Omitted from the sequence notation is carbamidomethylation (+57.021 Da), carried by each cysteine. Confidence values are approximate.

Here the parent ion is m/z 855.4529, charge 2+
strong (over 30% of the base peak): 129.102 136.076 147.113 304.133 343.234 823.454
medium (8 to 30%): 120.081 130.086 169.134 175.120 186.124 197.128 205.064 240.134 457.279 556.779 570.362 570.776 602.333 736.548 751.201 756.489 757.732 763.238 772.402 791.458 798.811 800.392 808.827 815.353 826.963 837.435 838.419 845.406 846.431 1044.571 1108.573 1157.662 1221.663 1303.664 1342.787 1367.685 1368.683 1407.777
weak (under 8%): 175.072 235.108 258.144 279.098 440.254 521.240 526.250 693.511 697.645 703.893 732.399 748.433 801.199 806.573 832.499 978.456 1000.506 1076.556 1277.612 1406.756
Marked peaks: 129.102 -> y1-H2O+ | 130.086 -> y1-NH3+ | 136.076 -> Y immonium | 147.113 -> y1+ | 205.064 -> b2+ | 240.134 -> b3-CH4SO+ | 304.133 -> b3+ | 343.234 -> y3+ | 440.254 -> y4-NH3+ | 457.279 -> y4+ | 521.240 -> b9++ | 570.362 -> y5+ | 570.776 -> b10++ | 602.333 -> b6+ | 703.893 -> y12++ | 823.454 -> precursor-CH4SO++ | 832.499 -> y7+ | 1044.571 -> y9-CH4SO+ | 1108.573 -> y9+ | 1157.662 -> y10-CH4SO+ | 1221.663 -> y10+ | 1367.685 -> b12+ | 1368.683 -> b12+ 13C | 1406.756 -> y12+
ID: M(ox)GVGKLEM(ox)YVLNPVK
Confidence: secure
PTMs: oxidation on M1 and oxidation on M8
Molecular formula: C76H128N18O22S2
Precursor mass error: +1.2 ppm
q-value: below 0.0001
Neutral mass: 1708.891 Da
Residues whose order the peaks leave open: M1-G2, G4-K5, E7-M8, P13-V14

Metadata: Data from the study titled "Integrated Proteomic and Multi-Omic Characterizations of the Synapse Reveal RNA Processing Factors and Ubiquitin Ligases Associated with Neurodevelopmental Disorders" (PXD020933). Organisms in this study: Homo sapiens and Mus musculus. Experimental condition: strain: hiPSC-derived induced neurons; material: induced neurons; time: 3 weeks; extract: postsynaptic density fraction. The protease used was trypsin. Acquisition: HCD on Q Exactive.